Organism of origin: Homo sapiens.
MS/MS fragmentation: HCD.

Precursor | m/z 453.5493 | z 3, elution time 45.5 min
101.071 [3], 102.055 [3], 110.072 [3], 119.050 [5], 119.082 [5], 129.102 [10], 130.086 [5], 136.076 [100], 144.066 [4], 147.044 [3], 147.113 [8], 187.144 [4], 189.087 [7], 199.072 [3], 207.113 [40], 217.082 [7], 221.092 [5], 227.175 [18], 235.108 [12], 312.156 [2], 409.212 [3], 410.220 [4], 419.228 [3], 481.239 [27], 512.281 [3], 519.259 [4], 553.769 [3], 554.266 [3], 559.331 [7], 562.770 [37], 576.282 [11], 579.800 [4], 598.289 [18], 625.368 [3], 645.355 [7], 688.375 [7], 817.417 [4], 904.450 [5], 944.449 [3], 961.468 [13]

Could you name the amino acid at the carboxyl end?
Lysine, K.

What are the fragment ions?
y1 = 147.113; y4 = 559.331; y5 = 688.375; y6 = 817.417; y6^2 = 409.212; y7 = 904.450; y8 = 961.468; y8^2 = 481.239; y9^2 = 562.770; y10^2 = 598.289; b2 = 235.108; y1-H2O = 129.102; y1-NH3 = 130.086; y8-NH3 = 944.449; y9-H2O^2 = 553.769; a2 = 207.113; internal SE-CO = 189.087; internal SE-H2O = 199.072; internal SE = 217.082; internal YG = 221.092; imm Q = 101.071; imm E = 102.055; imm Y = 136.076; y9-H2O^2 M+1 = 554.266

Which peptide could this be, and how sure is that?
YAYGSEEQRQK
Reliability: confident
Alternatives: none close

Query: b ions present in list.
b2.

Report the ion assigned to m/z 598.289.
Peak at m/z 598.289, assigned y10^2: the last 10 residues (AYGSEEQRQK), charge 2+.

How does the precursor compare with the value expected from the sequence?
Calculated m/z: 453.5494; error: -0.1 ppm.